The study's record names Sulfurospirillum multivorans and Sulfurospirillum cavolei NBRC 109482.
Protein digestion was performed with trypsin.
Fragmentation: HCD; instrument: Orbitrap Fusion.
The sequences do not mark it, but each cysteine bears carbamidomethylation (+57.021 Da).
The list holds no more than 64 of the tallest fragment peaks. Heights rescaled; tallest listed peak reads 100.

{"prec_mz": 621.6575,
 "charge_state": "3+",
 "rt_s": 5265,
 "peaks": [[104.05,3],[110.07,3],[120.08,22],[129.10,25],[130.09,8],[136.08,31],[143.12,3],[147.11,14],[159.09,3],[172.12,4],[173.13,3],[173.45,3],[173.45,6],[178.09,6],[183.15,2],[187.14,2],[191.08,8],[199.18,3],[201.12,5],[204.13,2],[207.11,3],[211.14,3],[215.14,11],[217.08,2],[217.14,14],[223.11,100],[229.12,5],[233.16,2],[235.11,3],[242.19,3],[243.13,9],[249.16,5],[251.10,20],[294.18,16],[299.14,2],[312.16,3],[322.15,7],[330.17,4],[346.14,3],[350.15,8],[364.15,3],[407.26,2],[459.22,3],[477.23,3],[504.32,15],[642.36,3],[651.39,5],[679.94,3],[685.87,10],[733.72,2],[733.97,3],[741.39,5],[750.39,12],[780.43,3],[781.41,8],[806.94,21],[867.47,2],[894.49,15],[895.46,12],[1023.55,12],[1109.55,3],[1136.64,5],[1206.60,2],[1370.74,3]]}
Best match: SYIESFLKDEFPLFK
Chance of being right: 0.99
Calculated monoisotopic mass: 1861.9502 Da
Error: +0.3 ppm
Cleavages seen: 13 of 14
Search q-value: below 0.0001
Protein: Uncharacterized protein (SMUL_0540, A0AA86DYN0)
Species: Sulfurospirillum multivorans
Residues whose order the peaks leave open: S1-Y2
Annotated peaks: 223.11 [a2], 136.08 [Y immonium], 129.10 [y1-H2O], 120.08 [F immonium], 806.94 [y13(2+)], 251.10 [b2], 294.18 [y2], 504.32 [y4], 147.11 [y1], 750.39 [y12(2+)], 895.46 [y7], 1023.55 [y8], 215.14 [int(IE-CO)], 685.87 [y11(2+)], 243.13 [int(IE)], 130.09 [y1-NH3], 1136.64 [y9], 741.39 [y12-H2O(2+)], 651.39 [y5], 330.17 [int(IES)], 364.15 [int(ESF)], 235.11 [int(SF)], 1370.74 [y11], 207.11 [int(SF-CO)], 780.43 [y6], 477.23 [int(IESF)], 642.36 [y10(2+)], 312.16 [int(IES-H2O)], 346.14 [int(ESF-H2O)], 211.14 [int(PL)], 242.19 [int(LK)], 204.13 [y3(2+)], 217.08 [int(ES)], 183.15 [int(PL-CO)], 407.26 [y3]